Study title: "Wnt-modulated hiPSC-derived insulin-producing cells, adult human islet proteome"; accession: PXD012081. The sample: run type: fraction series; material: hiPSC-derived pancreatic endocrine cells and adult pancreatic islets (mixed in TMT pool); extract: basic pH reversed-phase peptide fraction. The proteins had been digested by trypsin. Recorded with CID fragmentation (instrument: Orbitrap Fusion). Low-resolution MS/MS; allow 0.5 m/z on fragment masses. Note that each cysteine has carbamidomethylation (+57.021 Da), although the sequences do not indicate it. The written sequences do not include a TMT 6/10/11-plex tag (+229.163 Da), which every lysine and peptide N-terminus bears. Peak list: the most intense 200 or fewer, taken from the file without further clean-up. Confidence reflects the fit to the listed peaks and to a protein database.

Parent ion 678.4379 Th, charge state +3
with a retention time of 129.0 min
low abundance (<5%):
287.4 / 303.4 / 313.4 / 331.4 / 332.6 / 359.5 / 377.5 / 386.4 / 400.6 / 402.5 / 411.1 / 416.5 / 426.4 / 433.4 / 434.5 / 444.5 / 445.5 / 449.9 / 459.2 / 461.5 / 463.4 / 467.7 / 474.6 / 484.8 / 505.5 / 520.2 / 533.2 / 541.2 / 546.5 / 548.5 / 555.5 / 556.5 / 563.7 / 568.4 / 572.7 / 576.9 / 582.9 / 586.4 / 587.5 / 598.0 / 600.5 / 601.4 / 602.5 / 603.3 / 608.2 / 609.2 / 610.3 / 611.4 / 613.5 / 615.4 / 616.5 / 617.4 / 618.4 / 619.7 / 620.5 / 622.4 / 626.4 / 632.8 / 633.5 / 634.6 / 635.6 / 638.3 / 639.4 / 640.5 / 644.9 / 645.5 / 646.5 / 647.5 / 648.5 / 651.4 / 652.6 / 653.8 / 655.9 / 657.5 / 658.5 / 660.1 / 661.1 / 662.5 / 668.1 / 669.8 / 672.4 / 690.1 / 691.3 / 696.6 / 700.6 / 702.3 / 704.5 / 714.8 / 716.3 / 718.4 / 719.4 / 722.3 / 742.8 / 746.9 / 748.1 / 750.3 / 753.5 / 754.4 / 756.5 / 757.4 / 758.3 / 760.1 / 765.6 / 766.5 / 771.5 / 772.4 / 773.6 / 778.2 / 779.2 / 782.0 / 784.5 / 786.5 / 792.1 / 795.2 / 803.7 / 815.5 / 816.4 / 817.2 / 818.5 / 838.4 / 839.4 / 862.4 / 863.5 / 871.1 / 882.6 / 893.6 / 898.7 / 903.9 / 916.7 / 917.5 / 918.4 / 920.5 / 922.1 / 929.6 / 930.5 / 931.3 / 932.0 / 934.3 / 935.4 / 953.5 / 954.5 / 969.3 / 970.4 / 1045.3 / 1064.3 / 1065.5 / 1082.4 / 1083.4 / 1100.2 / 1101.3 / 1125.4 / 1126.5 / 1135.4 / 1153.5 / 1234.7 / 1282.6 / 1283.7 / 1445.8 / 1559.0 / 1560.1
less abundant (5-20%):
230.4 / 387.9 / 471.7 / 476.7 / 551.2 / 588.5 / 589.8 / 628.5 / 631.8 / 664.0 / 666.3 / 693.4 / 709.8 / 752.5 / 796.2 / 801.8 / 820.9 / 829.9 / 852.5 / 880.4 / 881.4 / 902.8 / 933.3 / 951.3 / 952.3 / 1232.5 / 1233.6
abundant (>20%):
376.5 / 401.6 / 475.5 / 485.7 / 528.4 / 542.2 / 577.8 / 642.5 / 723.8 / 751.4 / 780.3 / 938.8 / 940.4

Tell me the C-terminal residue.
Lysine, i.e. K.

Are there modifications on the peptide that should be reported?
The answer is no.

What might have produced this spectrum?
TLKPAIAEYIVK (0.99)

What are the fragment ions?
331.4: b1 | 376.5: y1 or y4^2 | 401.6: b3^2 | 444.5: b2 | 445.5: b2 isotope | 449.9: b4^2 | 475.5: y2 | 476.7: y2 isotope | 485.7: b5^2 | 542.2: b6^2 | 577.8: b7^2 | 588.5: y3 | 723.8: b9^2 | 751.4: y4 | 752.5: y4 isotope | 780.3: b10^2 | 801.8: b3 | 829.9: b11^2 | 852.5: y11^2 | 880.4: y5 | 881.4: y5 isotope

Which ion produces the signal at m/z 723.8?
Peak m/z 723.8 -> b9^2: the first 9 residues (TLKPAIAEY), charge 2+.

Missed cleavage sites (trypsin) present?
Count: 0.

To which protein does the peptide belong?
Histone-lysine N-methyltransferase SUV39H2 (SUV39H2, Q9H5I1), residues 118 to 129.